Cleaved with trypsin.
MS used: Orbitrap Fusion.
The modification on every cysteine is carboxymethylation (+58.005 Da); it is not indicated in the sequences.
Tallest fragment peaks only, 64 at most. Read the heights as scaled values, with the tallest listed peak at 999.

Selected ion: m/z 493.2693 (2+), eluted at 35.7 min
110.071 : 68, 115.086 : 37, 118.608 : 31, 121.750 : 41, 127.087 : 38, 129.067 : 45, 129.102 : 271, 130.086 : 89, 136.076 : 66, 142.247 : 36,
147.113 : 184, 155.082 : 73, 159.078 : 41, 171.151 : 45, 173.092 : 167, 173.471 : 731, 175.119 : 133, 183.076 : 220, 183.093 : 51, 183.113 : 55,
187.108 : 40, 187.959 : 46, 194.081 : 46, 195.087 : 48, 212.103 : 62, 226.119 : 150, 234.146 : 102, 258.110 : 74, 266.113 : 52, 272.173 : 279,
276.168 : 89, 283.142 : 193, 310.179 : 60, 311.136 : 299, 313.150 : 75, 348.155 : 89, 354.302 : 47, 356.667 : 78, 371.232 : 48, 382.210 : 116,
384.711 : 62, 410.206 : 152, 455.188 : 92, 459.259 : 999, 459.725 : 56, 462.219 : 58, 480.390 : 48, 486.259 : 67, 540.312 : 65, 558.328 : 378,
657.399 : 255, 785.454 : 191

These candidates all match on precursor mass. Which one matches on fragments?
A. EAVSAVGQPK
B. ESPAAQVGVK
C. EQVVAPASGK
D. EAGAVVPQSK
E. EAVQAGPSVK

EAGAVVPQSK, choice D. Counting the matched b and y ions gives 2 for A, 1 for B, 3 for C, 7 for D and 3 for E.

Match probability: 99%
Explained peaks: internal AG 129.067; y1-H2O 129.102; y1-NH3 130.086; y1 147.113; a2 173.092; b2-H2O 183.076; internal PQ 226.119; y2 234.146; b3 258.110; b4-H2O 311.136; internal PQS 313.150; b5-H2O 410.206; y4 459.259; y5-H2O 540.312; y5 558.328; y6 657.399; y8 785.454